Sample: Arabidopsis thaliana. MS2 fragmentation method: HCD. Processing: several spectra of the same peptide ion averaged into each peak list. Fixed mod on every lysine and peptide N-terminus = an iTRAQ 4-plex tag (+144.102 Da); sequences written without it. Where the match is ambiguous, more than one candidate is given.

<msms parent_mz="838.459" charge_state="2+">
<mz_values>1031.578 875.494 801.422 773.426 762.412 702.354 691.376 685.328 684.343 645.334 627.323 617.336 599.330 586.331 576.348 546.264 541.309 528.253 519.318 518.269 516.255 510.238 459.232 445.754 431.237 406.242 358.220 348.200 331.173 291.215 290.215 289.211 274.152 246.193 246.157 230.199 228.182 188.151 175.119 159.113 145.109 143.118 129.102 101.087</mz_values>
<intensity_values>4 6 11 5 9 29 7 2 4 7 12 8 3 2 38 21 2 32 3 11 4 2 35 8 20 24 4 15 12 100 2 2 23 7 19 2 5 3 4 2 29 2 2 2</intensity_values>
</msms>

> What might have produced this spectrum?
EGQSVGVIADGIDK
Confidence in the match: firm

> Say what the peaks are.
145.109 cleaved tag; 246.157 a1; 274.152 b1; 291.215 y1; 331.173 b2; 406.242 y2; 431.237 a3; 459.232 b3; 518.269 a4; 528.253 b4-H2O; 546.264 b4; 576.348 y4; 617.336 a5; 627.323 b5-H2O; 645.334 b5; 684.343 b6-H2O; 685.328 b6-NH3; 691.376 y5; 702.354 b6; 762.412 y6; 773.426 a7; 801.422 b7; 875.494 y7; 1031.578 y9

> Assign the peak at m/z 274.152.
m/z 274.152 represents b1, namely the first residue (E), charge 1+.